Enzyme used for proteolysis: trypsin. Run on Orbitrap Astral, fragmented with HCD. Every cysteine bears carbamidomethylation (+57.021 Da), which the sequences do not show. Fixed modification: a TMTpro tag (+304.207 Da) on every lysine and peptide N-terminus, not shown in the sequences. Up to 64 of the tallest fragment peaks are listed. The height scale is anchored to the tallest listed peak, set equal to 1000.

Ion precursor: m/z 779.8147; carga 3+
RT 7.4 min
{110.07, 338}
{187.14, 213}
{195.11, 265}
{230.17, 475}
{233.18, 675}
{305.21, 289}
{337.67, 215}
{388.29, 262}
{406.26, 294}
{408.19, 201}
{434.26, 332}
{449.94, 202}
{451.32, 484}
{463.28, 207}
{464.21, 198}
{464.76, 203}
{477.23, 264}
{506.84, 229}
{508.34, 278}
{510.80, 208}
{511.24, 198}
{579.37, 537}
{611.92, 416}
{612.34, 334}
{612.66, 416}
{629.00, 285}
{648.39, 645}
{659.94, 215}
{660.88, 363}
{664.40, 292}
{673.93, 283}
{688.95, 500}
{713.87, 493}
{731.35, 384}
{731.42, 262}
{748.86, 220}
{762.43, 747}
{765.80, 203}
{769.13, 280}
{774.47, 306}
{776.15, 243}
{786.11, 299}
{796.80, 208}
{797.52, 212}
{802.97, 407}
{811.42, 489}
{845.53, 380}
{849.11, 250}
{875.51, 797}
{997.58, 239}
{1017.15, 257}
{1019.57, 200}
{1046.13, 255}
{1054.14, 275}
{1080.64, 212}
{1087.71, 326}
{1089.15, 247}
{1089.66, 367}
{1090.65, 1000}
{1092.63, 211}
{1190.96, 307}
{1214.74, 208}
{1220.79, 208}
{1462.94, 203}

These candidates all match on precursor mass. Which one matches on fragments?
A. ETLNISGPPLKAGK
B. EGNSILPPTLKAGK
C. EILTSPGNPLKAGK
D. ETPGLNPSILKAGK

A = ETLNISGPPLKAGK.

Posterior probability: 99%
Labelled peaks: 451.32 = y_1, 508.34 = y_2, 579.37 = y_3, 659.94 = y_7 2+, 1462.94 = y_9, 845.53 = y_11 2+, 434.26 = b_1, 648.39 = b_3, 762.43 = b_4, 875.51 = b_5, 1019.57 = b_7, 406.26 = a_1, 305.21 = whole tag